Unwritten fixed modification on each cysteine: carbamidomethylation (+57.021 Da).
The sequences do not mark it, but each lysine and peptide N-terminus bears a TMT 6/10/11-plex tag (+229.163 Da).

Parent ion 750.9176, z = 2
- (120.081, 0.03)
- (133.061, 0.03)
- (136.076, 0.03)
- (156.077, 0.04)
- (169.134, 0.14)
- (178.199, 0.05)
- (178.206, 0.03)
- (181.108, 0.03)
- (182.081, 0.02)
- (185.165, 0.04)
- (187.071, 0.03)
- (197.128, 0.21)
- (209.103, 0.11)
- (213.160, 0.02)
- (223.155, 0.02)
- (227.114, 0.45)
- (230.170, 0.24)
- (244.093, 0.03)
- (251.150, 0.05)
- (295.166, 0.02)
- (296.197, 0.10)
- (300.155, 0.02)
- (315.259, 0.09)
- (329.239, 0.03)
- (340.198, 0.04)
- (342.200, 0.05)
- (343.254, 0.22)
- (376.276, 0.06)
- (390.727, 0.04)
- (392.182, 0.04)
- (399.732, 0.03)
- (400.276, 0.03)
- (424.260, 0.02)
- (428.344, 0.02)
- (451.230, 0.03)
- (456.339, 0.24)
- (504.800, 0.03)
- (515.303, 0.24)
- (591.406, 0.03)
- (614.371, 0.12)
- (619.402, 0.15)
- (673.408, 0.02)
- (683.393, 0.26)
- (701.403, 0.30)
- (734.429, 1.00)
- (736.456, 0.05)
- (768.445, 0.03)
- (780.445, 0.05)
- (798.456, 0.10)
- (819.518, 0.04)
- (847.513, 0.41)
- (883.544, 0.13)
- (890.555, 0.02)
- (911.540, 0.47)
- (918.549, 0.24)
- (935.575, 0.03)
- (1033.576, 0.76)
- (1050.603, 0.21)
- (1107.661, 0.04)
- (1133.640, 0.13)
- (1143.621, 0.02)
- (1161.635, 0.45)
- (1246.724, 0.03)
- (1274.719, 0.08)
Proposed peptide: LLYDLADQLHA
Confidence in the match: 0.99
Mods: only the fixed ones | Formula: C66[13C]4H110N15[15N]O20 | Explained intensity: 62% | Cleavages seen: 9 of 10 | Species: Mus musculus | Measured neutral mass: 1499.821 Da | Peptide ends: one end was not made by the enzyme
Assignments:
136.076  imm Y
187.071  internal AD
209.103  y2-18
223.155  internal LH-28
227.114  y2
230.170  cleaved tag
244.093  internal DQ
251.150  internal LH
300.155  internal DLA
315.259  a1
340.198  y3
343.254  b1
392.182  internal LYD
428.344  a2
451.230  y4-17
456.339  b2
591.406  a3
619.402  b3
734.429  b4
819.518  a5
847.513  b5
890.555  a6
918.549  b6
1033.576  b7
1133.640  a8
1143.621  b8-18
1161.635  b8
1246.724  a9
1274.719  b9

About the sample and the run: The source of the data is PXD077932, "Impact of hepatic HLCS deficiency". Sample origin: Mus musculus. The sample: run type: fraction series; material: liver; genotype: Hlcs floxed; time: 24 h fasted; tmt mix: eGFP-injected control and iCre-injected Hlcs liver knockout; fraction: 7. Digestion of the proteins employed trypsin. Spectra from Orbitrap Fusion Lumos, fragmentation method HCD.